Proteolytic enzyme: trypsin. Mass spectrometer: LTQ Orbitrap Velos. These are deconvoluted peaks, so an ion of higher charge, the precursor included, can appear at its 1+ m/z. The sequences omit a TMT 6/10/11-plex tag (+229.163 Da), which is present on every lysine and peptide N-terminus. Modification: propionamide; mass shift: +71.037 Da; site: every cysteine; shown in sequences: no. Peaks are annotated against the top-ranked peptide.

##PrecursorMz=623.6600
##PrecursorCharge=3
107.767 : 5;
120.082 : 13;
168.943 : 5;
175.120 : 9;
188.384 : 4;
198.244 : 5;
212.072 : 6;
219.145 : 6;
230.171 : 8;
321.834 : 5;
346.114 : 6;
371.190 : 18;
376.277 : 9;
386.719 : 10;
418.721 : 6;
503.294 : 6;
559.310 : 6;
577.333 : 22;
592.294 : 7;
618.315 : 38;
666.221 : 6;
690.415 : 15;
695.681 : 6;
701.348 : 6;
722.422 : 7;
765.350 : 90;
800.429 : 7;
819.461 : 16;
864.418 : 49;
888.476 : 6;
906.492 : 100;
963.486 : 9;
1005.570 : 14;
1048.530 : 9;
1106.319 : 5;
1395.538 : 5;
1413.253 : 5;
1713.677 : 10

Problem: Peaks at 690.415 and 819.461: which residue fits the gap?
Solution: Peak-to-peak difference 129.046; matches glutamate (E), residue mass 129.043.

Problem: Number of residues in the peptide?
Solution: 14 amino acid residues.

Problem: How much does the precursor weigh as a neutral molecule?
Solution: That works out to 1867.958 Da: (m/z − 1.00728) × 3.

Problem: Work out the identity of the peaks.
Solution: 175.120 y1 +R, 577.333 y5, 690.415 y6 +L, 819.461 y7 +E, 906.492 y8 +S, 1005.570 y9 +V, 618.315 b3 +CVD, 765.350 b4 +M[+15.9949], 864.418 b5 +V, 963.486 b6 +V, 888.476 y8-H2O, 701.348 b4-CH4SO, 230.171 intact tag

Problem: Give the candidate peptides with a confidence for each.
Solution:
- CVDM[+15.9949]VVSELTSTIR [99%]

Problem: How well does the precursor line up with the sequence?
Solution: Error -0.2 ppm vs. calculated m/z 623.6602.

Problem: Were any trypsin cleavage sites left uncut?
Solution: Missed sites: 0.

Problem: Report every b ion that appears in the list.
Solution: b3, b4, b5 and b6.

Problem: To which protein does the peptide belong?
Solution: Isoform 3 of Dynamin-1 (Dnm1, P39053-3), residues 427 to 440.